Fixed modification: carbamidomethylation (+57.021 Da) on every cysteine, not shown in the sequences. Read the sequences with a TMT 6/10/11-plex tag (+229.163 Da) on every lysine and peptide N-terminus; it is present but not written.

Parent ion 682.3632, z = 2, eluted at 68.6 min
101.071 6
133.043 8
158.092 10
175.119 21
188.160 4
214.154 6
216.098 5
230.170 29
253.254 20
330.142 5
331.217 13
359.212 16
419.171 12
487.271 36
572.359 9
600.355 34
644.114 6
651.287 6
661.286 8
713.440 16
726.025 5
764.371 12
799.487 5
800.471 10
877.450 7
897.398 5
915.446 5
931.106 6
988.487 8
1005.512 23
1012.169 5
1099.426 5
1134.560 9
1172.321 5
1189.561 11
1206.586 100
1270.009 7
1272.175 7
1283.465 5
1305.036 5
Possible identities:
1) EQILSQCTR 99%
PTMs: only the fixed ones | Chemical formula: C53[13C]4H99N16[15N]O19S | Calculated mass: 1362.7128 Da | Mass error: -0.7 ppm | Cleavages seen: 6 of 8 | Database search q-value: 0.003 | Species: Mytilus galloprovincialis | Specificity: one end was not made by the enzyme
Peak labels:
* 175.119 = y1 +R
* 651.287 = y5
* 764.371 = y6 +L
* 877.450 = y7 +I
* 1005.512 = y8 +Q
* 359.212 = b1 +E
* 487.271 = b2 +Q
* 600.355 = b3 +I
* 713.440 = b4 +L
* 800.471 = b5 +S
* 158.092 = y1-NH3
* 419.171 = y3-NH3
* 988.487 = y8-NH3
* 331.217 = a1
* 572.359 = a3
* 216.098 = int(SQ)
* 101.071 = imm Q
* 133.043 = imm C(cam)
* 230.170 = intact tag

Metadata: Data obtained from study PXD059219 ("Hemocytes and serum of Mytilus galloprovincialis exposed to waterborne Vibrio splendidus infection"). The sample analysed here came from Mytilus galloprovincialis. Cleavage enzyme: trypsin. Which instrument? LTQ Orbitrap Elite.